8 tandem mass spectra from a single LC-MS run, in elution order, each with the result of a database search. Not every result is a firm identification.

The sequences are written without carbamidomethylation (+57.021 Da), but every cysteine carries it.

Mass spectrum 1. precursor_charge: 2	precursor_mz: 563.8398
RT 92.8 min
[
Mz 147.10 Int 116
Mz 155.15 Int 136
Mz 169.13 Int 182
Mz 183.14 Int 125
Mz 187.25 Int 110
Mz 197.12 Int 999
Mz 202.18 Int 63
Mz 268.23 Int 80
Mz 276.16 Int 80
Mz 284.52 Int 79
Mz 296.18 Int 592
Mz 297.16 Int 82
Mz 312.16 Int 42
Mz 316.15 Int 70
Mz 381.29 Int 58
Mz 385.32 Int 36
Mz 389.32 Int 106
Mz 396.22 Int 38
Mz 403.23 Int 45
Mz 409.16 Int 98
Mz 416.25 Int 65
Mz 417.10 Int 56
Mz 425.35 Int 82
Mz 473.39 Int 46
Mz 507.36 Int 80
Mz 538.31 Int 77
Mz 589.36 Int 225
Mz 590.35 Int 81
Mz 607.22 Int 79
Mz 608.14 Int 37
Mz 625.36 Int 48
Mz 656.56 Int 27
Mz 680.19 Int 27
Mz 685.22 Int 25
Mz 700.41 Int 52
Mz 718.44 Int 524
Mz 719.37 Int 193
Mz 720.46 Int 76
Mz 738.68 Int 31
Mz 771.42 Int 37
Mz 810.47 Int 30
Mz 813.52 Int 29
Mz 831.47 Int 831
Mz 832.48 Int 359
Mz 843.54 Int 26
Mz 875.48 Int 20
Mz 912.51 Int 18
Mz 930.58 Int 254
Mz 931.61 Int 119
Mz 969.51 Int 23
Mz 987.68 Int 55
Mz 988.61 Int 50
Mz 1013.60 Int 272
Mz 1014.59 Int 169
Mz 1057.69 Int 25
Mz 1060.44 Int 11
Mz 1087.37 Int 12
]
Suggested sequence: [+26.0157]-IGVIESLLEK (80%)
Neutral mass: 1125.665 Da
Fragment ions: 147.10 = y1; 169.13 = a2; 197.12 = b2; 268.23 = a3; 276.16 = y2; 296.18 = b3; 381.29 = a4; 389.32 = y3; 409.16 = b4; 416.25 = y7++; 538.31 = b5; 589.36 = y5; 590.35 = y5 13C; 625.36 = b6; 700.41 = y6-H2O; 718.44 = y6; 719.37 = y6 13C; 813.52 = y7-H2O; 831.47 = y7; 832.48 = y7 13C; 912.51 = y8-H2O; 930.58 = y8; 931.61 = y8 13C; 969.51 = y9-H2O; 987.68 = y9

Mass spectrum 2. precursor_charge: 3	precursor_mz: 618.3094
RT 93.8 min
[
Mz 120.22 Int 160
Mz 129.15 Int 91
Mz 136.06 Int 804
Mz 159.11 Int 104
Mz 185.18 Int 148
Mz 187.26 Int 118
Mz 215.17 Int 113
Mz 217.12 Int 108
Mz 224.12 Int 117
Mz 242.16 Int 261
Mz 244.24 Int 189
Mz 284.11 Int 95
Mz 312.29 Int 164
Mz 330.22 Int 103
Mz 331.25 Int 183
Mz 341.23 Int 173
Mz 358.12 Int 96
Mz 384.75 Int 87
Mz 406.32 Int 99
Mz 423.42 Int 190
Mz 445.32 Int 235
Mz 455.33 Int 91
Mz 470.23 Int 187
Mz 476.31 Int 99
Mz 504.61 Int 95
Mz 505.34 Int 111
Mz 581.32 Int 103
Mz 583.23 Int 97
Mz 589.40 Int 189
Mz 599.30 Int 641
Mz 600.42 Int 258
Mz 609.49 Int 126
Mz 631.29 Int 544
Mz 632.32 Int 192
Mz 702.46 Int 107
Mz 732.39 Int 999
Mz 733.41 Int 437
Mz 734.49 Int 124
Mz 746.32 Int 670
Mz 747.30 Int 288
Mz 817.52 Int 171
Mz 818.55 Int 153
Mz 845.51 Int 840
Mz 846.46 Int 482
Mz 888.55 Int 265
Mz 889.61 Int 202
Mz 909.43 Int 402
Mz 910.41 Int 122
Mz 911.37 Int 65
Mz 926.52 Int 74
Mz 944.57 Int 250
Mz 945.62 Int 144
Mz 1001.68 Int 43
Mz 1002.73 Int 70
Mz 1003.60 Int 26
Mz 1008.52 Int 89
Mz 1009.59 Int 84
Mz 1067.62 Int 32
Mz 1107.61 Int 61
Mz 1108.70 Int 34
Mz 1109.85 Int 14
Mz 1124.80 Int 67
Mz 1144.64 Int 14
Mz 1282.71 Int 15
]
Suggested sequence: [+42.0106]-AQVEEFYVITWNSPK (90%)
Mods: acetylation on the N-terminus
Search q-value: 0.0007
Neutral mass: 1851.906 Da
Fragment ions: 120.22 = Imm-F; 129.15 = y1-H2O; 136.06 = Imm-Y; 159.11 = Imm-W; 224.12 = b2-H2O; 242.16 = b2; 244.24 = y2; 331.25 = y3; 341.23 = b3; 423.42 = y7++; 445.32 = y4; 455.33 = b7++; 470.23 = b4; 581.32 = b5-H2O; 599.30 = b5; 600.42 = b5 13C; 631.29 = y5; 632.32 = y5 13C; 732.39 = y6; 733.41 = y6 13C; 746.32 = b6; 747.30 = b6 13C; 845.51 = y7; 846.46 = y7 13C; 909.43 = b7; 910.41 = b7 13C; 926.52 = y8-H2O; 944.57 = y8; 945.62 = y8 13C; 1008.52 = b8; 1107.61 = y9; 1108.70 = y9 13C

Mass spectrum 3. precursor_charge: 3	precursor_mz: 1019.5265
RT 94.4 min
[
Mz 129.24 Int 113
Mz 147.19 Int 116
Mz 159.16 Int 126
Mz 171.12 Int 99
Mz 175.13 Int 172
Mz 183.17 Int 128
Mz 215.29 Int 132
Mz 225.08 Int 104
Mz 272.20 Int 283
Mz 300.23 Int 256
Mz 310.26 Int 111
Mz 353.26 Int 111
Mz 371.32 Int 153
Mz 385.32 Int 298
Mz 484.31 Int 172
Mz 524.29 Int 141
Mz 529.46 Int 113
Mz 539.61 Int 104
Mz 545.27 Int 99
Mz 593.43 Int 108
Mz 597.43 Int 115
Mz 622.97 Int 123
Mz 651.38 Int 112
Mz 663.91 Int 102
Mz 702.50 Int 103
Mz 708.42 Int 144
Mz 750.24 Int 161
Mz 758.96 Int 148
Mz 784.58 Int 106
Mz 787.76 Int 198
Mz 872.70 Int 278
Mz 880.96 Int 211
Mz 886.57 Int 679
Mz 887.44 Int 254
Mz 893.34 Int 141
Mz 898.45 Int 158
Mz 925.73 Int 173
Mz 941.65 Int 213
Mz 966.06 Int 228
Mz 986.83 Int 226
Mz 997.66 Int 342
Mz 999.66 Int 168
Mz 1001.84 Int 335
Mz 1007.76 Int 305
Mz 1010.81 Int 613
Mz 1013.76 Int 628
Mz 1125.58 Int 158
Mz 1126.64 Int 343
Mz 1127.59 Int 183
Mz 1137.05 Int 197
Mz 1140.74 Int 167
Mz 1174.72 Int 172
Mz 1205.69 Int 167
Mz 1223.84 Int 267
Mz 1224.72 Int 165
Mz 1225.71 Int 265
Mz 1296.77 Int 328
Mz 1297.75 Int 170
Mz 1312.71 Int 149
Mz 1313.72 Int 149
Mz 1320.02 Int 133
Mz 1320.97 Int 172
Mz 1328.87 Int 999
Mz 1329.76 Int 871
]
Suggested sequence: DSTM[+15.9949]VRPATETPITNLWNSNVDLVIPR at M+1 (95%)
Mods: oxidation on M4
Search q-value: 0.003
Neutral mass: 3055.558 Da (M+1 peak)
Fragment ions: 159.16 = Imm-W; 175.13 = y1; 272.20 = y2; 385.32 = y3; 484.31 = y4; 597.43 = y5; 708.42 = b13++; 758.96 = b14++; 872.70 = b16++; 925.73 = y8; 1126.64 = y10; 1127.59 = y10 13C; 1205.69 = b11; 1312.71 = y11; 1313.72 = y11 13C

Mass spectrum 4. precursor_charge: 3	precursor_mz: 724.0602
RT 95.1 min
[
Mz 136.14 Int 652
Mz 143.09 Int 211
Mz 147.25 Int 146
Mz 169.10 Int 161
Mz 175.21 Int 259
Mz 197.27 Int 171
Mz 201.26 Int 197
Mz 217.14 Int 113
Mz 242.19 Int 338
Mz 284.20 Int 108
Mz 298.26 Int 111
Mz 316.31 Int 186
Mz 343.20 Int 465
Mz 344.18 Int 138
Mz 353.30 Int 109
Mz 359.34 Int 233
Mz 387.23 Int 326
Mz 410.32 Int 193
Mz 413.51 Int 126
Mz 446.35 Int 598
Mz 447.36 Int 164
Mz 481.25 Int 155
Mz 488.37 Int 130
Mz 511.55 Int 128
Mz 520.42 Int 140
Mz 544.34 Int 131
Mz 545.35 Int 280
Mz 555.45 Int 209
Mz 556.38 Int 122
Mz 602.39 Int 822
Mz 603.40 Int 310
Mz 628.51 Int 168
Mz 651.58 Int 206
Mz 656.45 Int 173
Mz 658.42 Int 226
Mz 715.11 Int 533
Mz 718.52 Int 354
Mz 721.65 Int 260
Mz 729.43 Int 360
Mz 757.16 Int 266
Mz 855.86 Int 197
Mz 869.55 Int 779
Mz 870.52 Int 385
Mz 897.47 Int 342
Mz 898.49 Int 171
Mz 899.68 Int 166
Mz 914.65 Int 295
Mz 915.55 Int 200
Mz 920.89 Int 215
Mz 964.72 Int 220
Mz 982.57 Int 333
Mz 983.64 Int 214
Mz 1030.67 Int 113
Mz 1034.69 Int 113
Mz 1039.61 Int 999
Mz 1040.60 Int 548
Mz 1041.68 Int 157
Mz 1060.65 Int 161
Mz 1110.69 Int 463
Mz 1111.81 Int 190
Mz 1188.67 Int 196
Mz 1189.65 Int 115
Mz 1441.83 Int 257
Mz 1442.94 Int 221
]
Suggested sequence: AAVTPAFAPAYAGIN[-17.0265]GLGVSLAR (75%)
Neutral mass: 2169.159 Da
Fragment ions: 136.14 = Imm-Y; 143.09 = b2; 175.21 = y1; 242.19 = b3; 343.20 = b4; 359.34 = y3; 387.23 = y8++; 446.35 = y4; 447.36 = y4 13C; 520.42 = y11++; 545.35 = y5; 602.39 = y6; 603.40 = y6 13C; 628.51 = y13-H2O++; 651.58 = b14++; 658.42 = b7; 721.65 = y15++; 729.43 = b8; 757.16 = y16++; 869.55 = y9; 870.52 = y9 13C; 897.47 = b10 or b20-H2O++; 914.65 = y19++; 982.57 = y10; 983.64 = y10 13C; 1039.61 = y11; 1040.60 = y11 13C; 1060.65 = b11; 1110.69 = y12; 1111.81 = y12 13C; 1188.67 = b13; 1189.65 = b13 13C; 1441.83 = y15; 1442.94 = y15 13C

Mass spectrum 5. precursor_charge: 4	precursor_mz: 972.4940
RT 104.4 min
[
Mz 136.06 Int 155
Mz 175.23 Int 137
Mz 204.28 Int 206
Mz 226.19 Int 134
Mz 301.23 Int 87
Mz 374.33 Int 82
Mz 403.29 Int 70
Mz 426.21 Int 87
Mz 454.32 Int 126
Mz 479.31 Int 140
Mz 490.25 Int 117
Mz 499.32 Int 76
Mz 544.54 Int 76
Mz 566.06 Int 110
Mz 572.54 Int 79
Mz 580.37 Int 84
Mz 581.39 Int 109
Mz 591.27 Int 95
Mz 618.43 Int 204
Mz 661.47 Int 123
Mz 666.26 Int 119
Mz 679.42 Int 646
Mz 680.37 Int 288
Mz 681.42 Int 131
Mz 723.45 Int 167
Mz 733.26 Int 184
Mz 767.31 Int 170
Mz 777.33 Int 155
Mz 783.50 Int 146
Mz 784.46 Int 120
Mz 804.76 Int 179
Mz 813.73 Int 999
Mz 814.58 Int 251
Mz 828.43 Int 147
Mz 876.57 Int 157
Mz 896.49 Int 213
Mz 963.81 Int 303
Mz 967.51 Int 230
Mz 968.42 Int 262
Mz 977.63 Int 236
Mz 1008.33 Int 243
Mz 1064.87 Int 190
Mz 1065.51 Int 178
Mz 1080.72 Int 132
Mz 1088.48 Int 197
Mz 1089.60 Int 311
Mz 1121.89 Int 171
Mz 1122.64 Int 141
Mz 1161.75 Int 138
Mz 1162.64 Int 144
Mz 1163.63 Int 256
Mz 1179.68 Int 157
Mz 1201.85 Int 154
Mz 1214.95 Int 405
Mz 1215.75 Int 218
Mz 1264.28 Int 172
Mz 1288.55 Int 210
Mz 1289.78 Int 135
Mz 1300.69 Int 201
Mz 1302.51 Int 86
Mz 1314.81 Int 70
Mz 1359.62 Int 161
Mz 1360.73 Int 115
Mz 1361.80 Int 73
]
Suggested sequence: RIFLPDGLLDRSEIPEYLNGEVAGDYGYDPFGLGK at M+1 (80%); RIFLPDGLLDRSEIPEYLN[+0.9840]GEVAGDYGYDPFGLGK (5%)
Neutral mass: 3885.947 Da (M+1 peak)
Fragment ions, assuming the first: 136.06 = Imm-Y; 204.28 = y2; 374.33 = y4; 618.43 = y6; 733.26 = y7; 767.31 = b20+++; 813.73 = b14++; 896.49 = y8; 1008.33 = b17++; 1064.87 = b18++; 1121.89 = b19++; 1214.95 = b21++; 1264.28 = b22++; 1288.55 = y12; 1359.62 = y13; 1360.73 = y13 13C

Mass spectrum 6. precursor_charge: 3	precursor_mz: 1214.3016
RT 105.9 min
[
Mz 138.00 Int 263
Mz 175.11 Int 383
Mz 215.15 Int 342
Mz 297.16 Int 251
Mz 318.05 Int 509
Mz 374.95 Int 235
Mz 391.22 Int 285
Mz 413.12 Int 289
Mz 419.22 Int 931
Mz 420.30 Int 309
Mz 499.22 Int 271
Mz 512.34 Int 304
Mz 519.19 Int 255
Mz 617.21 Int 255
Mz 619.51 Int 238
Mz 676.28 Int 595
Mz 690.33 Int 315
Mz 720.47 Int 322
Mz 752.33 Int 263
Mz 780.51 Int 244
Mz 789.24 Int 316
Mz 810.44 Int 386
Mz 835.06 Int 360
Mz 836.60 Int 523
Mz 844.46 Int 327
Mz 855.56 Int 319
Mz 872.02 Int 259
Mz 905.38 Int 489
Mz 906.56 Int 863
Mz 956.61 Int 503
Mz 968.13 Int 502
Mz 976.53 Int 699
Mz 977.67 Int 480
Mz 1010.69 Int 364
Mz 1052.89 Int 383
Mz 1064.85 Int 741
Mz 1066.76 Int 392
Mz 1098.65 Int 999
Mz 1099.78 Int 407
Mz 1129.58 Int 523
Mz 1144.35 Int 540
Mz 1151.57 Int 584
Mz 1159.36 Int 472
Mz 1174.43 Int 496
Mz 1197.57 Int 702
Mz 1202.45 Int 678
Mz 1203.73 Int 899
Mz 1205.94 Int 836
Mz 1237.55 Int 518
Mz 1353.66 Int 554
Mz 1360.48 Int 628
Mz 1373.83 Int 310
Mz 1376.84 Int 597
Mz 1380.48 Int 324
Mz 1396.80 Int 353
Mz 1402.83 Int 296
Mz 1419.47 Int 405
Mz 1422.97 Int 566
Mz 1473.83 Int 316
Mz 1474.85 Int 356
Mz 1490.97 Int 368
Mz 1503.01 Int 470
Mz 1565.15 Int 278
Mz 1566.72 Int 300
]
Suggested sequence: IEPTAPESQVLKPSDIILSFDGVNIANDGTVPFR at M+1 (85%)
Mods: none
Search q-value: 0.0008
Neutral mass: 3639.883 Da (M+1 peak)
Fragment ions: 175.11 = y1; 215.15 = a2; 413.12 = b8++ or a4; 419.22 = y3; 420.30 = y3 13C; 512.34 = b5; 619.51 = y5; 676.28 = y6; 905.38 = y8; 968.13 = y18++; 976.53 = y9; 977.67 = y9 13C; 1174.43 = y22++; 1203.73 = y11; 1474.85 = y14; 1565.15 = y29++

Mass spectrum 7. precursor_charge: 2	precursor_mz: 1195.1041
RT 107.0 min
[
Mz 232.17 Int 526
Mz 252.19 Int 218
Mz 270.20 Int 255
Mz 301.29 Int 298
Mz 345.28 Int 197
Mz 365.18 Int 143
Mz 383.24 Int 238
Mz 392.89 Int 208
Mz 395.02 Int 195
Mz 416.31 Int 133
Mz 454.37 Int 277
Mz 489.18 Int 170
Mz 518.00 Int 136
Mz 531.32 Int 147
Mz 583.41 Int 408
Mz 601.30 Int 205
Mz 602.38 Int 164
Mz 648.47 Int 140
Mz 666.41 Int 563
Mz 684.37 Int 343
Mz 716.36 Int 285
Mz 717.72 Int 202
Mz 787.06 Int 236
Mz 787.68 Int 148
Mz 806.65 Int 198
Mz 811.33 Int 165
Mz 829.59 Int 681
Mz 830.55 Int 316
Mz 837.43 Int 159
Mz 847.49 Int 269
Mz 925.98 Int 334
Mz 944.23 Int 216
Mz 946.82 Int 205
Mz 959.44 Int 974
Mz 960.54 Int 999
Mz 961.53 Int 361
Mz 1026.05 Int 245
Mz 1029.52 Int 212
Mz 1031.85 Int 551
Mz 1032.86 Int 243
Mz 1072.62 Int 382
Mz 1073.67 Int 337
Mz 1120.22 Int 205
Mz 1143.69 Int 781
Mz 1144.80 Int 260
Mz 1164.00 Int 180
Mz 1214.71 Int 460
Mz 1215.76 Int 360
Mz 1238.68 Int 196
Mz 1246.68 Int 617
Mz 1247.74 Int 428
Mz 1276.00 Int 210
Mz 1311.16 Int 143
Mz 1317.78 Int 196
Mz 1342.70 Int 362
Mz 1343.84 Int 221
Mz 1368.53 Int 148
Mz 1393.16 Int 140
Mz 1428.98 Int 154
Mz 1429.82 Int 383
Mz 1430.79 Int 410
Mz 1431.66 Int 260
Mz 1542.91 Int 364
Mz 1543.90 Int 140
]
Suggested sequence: [+42.0106]-VQLAETYLSQAALGDANADAIGR (75%)
Neutral mass: 2388.194 Da
Fragment ions: 232.17 = y2; 252.19 = b2-H2O; 270.20 = b2; 345.28 = y3; 365.18 = b3-H2O; 383.24 = b3; 416.31 = y4; 454.37 = b4; 531.32 = y5; 583.41 = b5; 666.41 = b6-H2O; 684.37 = b6; 716.36 = y7; 787.68 = y8; 829.59 = b7-H2O; 830.55 = b7-H2O 13C; 847.49 = b7; 959.44 = y10; 960.54 = b8; 961.53 = b8 13C; 1029.52 = b9-H2O; 1072.62 = y11; 1143.69 = y12; 1144.80 = y12 13C; 1214.71 = y13; 1215.76 = y13 13C; 1246.68 = b11; 1247.74 = b11 13C; 1317.78 = b12; 1342.70 = y14; 1343.84 = y14 13C; 1429.82 = y15; 1430.79 = b13; 1431.66 = b13 13C; 1542.91 = y16; 1543.90 = y16 13C

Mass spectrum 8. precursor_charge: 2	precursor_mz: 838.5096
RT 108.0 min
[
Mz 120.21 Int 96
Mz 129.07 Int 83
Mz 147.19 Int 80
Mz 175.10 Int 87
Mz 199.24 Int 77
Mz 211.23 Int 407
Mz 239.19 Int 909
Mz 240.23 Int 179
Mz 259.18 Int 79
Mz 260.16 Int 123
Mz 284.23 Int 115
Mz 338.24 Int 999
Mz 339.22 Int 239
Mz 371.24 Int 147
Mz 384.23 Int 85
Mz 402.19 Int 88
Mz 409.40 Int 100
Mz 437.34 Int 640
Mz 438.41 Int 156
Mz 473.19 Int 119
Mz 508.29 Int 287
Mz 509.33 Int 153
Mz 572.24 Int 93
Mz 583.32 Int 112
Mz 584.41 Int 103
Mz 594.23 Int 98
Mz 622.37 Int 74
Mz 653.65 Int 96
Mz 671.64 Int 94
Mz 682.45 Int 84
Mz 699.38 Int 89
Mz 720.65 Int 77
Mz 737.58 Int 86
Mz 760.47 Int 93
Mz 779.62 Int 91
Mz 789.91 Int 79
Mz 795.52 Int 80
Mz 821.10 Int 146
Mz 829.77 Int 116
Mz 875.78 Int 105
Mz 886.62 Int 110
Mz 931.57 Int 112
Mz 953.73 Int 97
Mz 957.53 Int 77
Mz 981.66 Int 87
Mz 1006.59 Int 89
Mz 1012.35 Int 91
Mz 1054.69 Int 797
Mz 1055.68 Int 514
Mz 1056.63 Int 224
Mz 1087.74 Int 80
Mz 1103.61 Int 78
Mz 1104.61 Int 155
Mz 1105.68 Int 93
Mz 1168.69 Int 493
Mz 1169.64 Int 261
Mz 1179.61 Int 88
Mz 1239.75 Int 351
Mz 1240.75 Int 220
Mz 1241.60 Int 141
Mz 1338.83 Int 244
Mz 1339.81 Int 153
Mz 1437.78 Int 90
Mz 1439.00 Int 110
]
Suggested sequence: [+26.0157]-VLVVANPANTNALILK (85%)
Mods: an acetaldehyde adduct on the N-terminus
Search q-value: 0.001
Neutral mass: 1675.005 Da
Fragment ions: 129.07 = y1-H2O; 147.19 = y1; 211.23 = a2; 239.19 = b2; 260.16 = y2; 338.24 = b3; 409.40 = a4; 437.34 = b4; 438.41 = b4 13C; 508.29 = b5; 622.37 = b6; 829.77 = precursor-H2O++; 886.62 = y8; 957.53 = y9; 1054.69 = y10; 1055.68 = y10 13C; 1168.69 = y11; 1169.64 = y11 13C; 1239.75 = y12; 1240.75 = y12 13C; 1338.83 = y13; 1339.81 = y13 13C; 1437.78 = y14

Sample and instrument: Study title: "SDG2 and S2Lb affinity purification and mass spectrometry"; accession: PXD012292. The sample analysed here came from Arabidopsis thaliana. Affinity purification-mass spectrometry was used to identify proteins interacting with the Arabidopsis histone H3K4 methyltransferase SDG2 and the COMPASS-like subunit S2Lb. Immunoprecipitates from myc-SDG2 and S2Lb-GFP expressing seedlings were compared with wild-type seedling controls across biological replicates. Anti-GFP or anti-MYC trap immunoprecipitation from 10-day-old seedlings in modified RIPA buffer; single SDS-PAGE gel slice, in-gel trypsin/LysC digestion; nanoLC C18 100-min gradient on Orbitrap Fusion, HCD MS/MS in ion trap. The protease here was trypsin. The experiment used Orbitrap Fusion as its mass spectrometer. Fragments were measured at unit resolution, so match them within 0.5 m/z.